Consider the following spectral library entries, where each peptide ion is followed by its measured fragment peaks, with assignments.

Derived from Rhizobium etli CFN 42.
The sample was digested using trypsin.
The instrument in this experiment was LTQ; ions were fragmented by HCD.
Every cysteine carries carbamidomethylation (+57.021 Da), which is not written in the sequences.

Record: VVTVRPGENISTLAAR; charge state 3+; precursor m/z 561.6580
110.072|4
120.082|14
129.111|38
141.103|4
169.098|4
171.150|31 = a2
175.120|11 = y1
177.103|4
178.267|6
183.150|4
199.145|12 = b2
213.088|3
246.157|4 = y2
251.151|4
258.176|4
259.222|4
291.136|4
328.207|3
340.188|3
345.226|5
373.203|4
430.279|3 = y4
430.716|4
431.218|4
492.579|7
492.913|42
511.921|14
516.292|5
527.779|3
531.328|5 = y5
538.756|4
539.256|6
575.804|30
587.329|6
603.275|4
603.777|13
611.322|4
611.824|6
617.316|3
618.361|18 = y6
636.313|8
659.850|12
660.351|15
690.340|12
692.392|9 = y13++
721.402|5
724.392|5
733.910|3 = y14-H2O++
734.407|5 = y14-NH3++
738.867|17
742.916|100 = y14++
749.396|12
754.390|5
766.424|19
767.376|10
783.445|3 = y15-H2O++
792.451|16 = y15++
801.441|5
811.422|7
835.366|6
940.463|7
952.526|9 = b9
1128.608|5 = y11
1150.603|8
Confidence in the match: confident, 99%

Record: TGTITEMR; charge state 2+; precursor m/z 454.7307
110.072|3
113.072|2
116.071|2
120.081|2
129.111|4
130.087|3
131.082|12 = a2
157.098|2
158.093|3 = y1-NH3
159.077|23 = b2
169.134|9
175.109|5
175.120|17 = y1
178.266|8
185.093|4
185.166|3
187.145|20 = TI-CO internal
197.129|4 = TI-H2O internal
203.104|6
214.120|8
215.104|2
215.140|6 = TI internal
216.099|3
226.156|6
232.130|2 = a3
242.115|13 = b3-H2O
254.151|4
260.125|15 = b3
266.151|3
283.178|2
284.162|2
289.135|5 = y2-NH3
298.177|8 = TIT-H2O internal
306.161|29 = y2
312.179|2
316.188|3 = TIT internal
327.204|13
336.164|2
338.179|3
345.170|10
354.731|2
355.200|4 = b4-H2O
366.691|16 = y6-H2O++
383.217|8
395.202|14 = y7-H2O++
415.199|4
435.204|14 = y3
445.725|4 = prec-H2O++
486.777|4
492.226|2
496.301|20
518.241|2 = y4-H2O
519.223|3 = y4-NH3
536.252|100 = y4
546.237|2
587.806|4
595.370|19
649.337|41 = y5
689.330|2
708.455|18
732.373|3 = y6-H2O
750.385|25 = y6
789.397|6 = y7-H2O
807.406|19 = y7
Confidence in the match: confident, 99%

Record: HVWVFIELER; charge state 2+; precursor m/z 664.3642
110.072|18 = imm H
120.082|4 = imm F
121.286|3
121.291|1
121.397|1
129.111|8
136.076|2
138.067|2
143.119|2
164.119|2
175.120|10 = y1
178.257|3
178.267|11
183.150|4
192.114|1
197.129|1
209.141|49 = a2
215.140|2
237.136|42 = b2
258.161|1 = VW-CO internal
276.147|4
282.182|2
286.157|3 = VW internal
325.189|1
405.205|5 = b3-H2O
417.247|3 = y3
423.216|7 = b3
522.284|3 = b4
546.290|2 = y4
552.316|1
649.370|6
654.413|1
655.359|2 = prec-H2O++
659.376|3 = y5
669.354|1 = b5
671.423|1
682.408|3
727.355|1
745.392|1
796.438|2
806.444|15 = y6
832.420|4
840.438|2
905.513|17 = y7
919.943|1
924.498|1
937.534|1
945.503|2
982.534|1
1041.540|1
1046.554|2
1066.572|1
1074.580|2
1091.593|100 = y8
1117.588|5
1141.572|1
1173.534|2
1190.662|16 = y9
1230.673|1
Confidence in the match: confident, 99%

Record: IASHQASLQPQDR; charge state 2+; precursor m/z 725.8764
110.072|12 = imm H
157.135|3 = a2
175.120|22 = y1
178.261|12
185.129|5 = b2
197.104|5 = SH-CO internal
225.099|16 = SH internal
266.126|9 = HQ internal
290.148|4 = y2
296.137|3 = ASH internal
313.189|4
324.132|4
326.184|16
343.210|3
353.159|9 = SHQ internal
363.216|6
381.227|17 = a4
384.226|3
391.211|9 = b4-H2O
397.222|5
409.221|18 = b4
424.196|11 = ASHQ internal
426.248|13
452.191|2
495.234|4
498.234|8 = y4-NH3
509.287|3 = a5
512.764|3 = y9-H2O++
515.260|65 = y4
519.271|4 = b5-H2O
537.281|28 = b5
572.782|5
580.323|3 = a6
581.788|3 = y10-NH3++
590.300|41 = y10++
608.319|17 = b6
624.811|6 = y11-H2O++
625.307|10 = y5-H2O
626.292|3 = y5-NH3
633.816|32 = y11++
643.319|20 = y5
660.823|5 = y12-NH3++
662.322|3
669.334|16 = y12++
677.335|4 = b7-H2O
695.350|7 = b7
709.406|6
716.872|13 = prec-H2O++
717.367|26 = prec-NH3++
752.373|4
756.404|16 = y6
790.423|8 = b8-H2O
808.435|8 = b8
825.466|4
843.436|56 = y7
914.473|100 = y8
918.485|3 = b9-H2O
936.494|24 = b9
1024.522|6 = y9-H2O
1025.509|14 = y9-NH3
1042.532|83 = y9
1179.595|6 = y10
1266.625|10 = y11
1276.634|4 = b12
Confidence in the match: confident, 99%

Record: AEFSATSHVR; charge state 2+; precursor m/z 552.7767
110.072|86 = imm H
120.082|40 = imm F
129.111|86
143.119|73
171.114|39
173.093|36 = a2
175.120|89 = y1
178.258|58
178.268|84
186.088|15
191.159|23
201.088|53 = b2
207.114|8
232.141|23
235.120|15
242.151|19
286.153|9
288.205|71
316.152|17
331.210|8
347.258|9
361.201|21
364.187|23
380.170|9
411.248|14 = y3
426.223|23
437.722|16
452.738|37 = y8++
458.220|8
459.271|19
487.751|18
492.228|14
493.254|18
495.778|16
496.263|8
508.255|15 = y9-H2O++
510.573|30
510.909|14
524.287|20
535.314|15
541.252|18
543.268|21
547.255|15
574.299|25
577.297|9
583.263|41
599.329|37 = y5
656.277|42
661.335|39
662.330|9
670.365|45 = y6
696.829|9
743.343|19
748.363|54
756.350|12
757.398|51 = y7
784.336|20
818.378|100
862.406|59
904.465|71 = y8
916.418|20
930.487|17
931.405|17
933.443|37
Confidence in the match: confident, 99%

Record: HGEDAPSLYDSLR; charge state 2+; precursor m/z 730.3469
110.072|77 = imm H
113.502|2
129.111|17
136.076|2 = imm Y
138.067|4
146.956|3
147.068|1
167.094|6 = a2
175.120|13 = y1
178.263|13
195.089|57 = b2
261.165|2
288.205|2 = y2
289.163|3
296.137|1 = a3
297.660|1
302.100|4 = GED internal
302.191|2
306.121|17 = b3-H2O
324.132|17 = b3
350.203|5
373.137|2 = GEDA internal
375.237|36 = y3
421.148|5 = b4-H2O
439.159|42 = b4
447.268|2
475.753|3 = y8++
482.201|15 = a5
490.263|6 = y4
492.186|5 = b5-H2O
510.196|49 = b5
594.313|9
653.328|8 = y5
712.336|3
721.342|40 = prec-H2O++
766.412|3 = y6
779.369|1 = a8
789.358|1 = b8-H2O
807.367|6 = b8
820.409|20
853.444|7 = y7
876.955|2
919.971|3
920.480|4
932.481|3 = y8-H2O
933.477|3 = y8-NH3
948.471|4
950.498|100 = y8
970.430|3 = b9
1003.523|1 = y9-H2O
1006.532|2
1021.535|66 = y9
1054.484|2
1067.449|2 = b10-H2O
1085.457|14 = b10
1121.592|2
1136.563|37 = y10
1172.489|2 = b11
1247.591|5 = y11-H2O
1265.606|41 = y11
1267.582|2
1285.575|2 = b12
1304.619|5 = y12-H2O
1322.628|100 = y12
Confidence in the match: confident, 99%